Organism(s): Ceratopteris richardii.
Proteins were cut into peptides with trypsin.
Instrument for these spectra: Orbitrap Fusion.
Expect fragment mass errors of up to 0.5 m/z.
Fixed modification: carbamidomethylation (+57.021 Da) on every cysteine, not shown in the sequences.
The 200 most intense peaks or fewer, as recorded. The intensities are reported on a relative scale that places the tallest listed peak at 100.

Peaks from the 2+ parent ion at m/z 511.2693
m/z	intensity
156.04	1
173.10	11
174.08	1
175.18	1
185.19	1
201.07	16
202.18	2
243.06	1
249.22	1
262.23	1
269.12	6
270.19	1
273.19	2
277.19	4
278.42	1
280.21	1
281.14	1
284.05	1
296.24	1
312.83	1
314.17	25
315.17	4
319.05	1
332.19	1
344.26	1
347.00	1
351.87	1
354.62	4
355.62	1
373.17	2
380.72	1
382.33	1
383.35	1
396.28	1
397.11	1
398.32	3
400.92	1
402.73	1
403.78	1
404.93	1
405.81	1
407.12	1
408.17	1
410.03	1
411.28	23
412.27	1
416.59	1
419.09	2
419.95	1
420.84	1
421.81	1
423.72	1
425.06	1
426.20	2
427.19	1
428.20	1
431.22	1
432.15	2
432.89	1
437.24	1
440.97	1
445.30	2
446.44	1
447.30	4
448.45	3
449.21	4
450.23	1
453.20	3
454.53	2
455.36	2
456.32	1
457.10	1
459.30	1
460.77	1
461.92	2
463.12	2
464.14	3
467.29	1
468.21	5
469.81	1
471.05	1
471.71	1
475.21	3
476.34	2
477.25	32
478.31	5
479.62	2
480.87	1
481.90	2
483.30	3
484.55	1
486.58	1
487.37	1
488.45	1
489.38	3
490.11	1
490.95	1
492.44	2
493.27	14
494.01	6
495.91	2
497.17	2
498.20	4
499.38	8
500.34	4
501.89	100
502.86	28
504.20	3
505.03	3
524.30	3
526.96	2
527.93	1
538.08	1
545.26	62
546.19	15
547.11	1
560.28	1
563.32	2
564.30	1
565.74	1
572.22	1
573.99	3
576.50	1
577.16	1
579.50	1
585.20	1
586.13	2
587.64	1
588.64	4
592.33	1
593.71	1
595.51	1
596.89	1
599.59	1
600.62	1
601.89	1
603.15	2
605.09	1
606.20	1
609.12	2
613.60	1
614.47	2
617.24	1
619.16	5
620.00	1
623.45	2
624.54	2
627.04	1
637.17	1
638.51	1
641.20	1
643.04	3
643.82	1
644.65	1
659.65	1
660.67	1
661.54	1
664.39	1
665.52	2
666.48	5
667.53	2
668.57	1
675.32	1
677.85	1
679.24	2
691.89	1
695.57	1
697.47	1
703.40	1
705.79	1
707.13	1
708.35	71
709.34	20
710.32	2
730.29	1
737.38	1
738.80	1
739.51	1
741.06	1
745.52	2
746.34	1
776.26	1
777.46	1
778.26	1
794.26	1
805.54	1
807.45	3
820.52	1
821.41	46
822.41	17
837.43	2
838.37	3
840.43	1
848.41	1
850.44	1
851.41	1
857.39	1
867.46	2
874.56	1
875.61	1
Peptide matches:
#1 SLIYPEGSR	99%
Modifications: none
Molecular formula: C45H72N12O15
Theoretical neutral mass: 1020.5240 Da
Explained intensity: 58%
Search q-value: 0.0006
Protein: Glucose-6-phosphate 1-dehydrogenase (KP509_22G049900, A0A8T2S4Z9)
Protein's organism: Ceratopteris richardii
Residues whose order the peaks leave open: S1-L2, P5-R9
Fragment annotation: 173.10: a2+; 201.07: b2+; 314.17: b3+; 354.62: y6++; 411.28: y7++; 449.21: a4+; 477.25: b4+; 478.31: b4+ iso1; 501.89: prec-H2O++; 545.26: y5+; 546.19: y5+ iso1; 708.35: y6+; 709.34: y6+ iso1; 821.41: y7+; 822.41: y7+ iso1